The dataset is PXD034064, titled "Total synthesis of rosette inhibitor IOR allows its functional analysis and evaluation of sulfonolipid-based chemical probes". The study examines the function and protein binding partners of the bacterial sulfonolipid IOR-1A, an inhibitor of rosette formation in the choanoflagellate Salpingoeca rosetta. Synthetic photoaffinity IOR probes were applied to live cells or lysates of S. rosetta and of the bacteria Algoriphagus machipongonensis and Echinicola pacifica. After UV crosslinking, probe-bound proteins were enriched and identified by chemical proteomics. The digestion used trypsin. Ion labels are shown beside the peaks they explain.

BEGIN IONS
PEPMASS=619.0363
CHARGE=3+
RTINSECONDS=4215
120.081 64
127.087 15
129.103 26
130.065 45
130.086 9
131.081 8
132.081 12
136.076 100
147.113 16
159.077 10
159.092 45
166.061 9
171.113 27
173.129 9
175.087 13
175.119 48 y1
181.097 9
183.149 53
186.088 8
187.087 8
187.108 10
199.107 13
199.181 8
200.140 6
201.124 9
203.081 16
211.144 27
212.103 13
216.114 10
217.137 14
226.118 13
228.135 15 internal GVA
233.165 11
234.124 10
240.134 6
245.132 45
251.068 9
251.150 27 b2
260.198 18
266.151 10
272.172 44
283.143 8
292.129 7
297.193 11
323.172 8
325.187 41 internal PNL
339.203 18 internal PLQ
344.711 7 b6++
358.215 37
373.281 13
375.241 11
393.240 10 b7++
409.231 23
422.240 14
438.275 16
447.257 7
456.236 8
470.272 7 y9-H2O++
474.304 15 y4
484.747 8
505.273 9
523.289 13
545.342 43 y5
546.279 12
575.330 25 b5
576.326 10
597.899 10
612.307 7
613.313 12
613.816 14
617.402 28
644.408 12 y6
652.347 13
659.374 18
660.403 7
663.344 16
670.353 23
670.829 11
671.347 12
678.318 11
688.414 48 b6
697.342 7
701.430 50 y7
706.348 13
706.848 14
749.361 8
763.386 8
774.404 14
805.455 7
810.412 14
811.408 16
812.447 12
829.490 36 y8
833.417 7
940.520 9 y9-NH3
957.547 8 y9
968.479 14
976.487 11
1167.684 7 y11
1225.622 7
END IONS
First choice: LHPNLLPLQQGVAVLSR (almost certain)
Modifications: none; Elemental formula: C84H143N25O22; Error: +1.7 ppm; Bonds covered: 11 of 16; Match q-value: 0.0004; Protein match: Uncharacterized protein (PTSG_09999, F2UP80); Protein positions: 198-214; Species: Salpingoeca rosetta